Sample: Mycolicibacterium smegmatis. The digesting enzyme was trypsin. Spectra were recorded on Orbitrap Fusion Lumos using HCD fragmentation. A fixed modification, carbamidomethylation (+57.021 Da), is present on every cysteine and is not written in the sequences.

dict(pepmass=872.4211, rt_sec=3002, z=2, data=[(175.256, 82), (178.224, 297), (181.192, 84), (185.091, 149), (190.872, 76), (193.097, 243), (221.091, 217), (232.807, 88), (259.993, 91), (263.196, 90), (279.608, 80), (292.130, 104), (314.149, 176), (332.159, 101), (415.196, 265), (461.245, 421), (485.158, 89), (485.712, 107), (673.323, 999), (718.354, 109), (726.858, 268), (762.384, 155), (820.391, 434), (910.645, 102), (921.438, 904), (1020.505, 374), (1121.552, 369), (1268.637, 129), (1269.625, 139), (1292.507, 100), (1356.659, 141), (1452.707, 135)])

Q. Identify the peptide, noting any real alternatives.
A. GYAPSFTVTFPDGQTR [confident]

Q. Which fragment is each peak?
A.
185.09 → PS internal
193.10 → a2
221.09 → b2
292.13 → b3
332.16 → YAP internal
461.25 → y4
673.32 → y6
726.86 → y13++
820.39 → y7
921.44 → y8
1020.51 → y9
1121.55 → y10
1452.71 → y13

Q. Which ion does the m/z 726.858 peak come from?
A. The peak at m/z 726.858 is the ion y13++, which here means the last 13 residues (PSFTVTFPDGQTR), charge 2+.

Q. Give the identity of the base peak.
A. Assignment for m/z 673.323: y6, i.e. the last 6 residues (PDGQTR), charge 1+.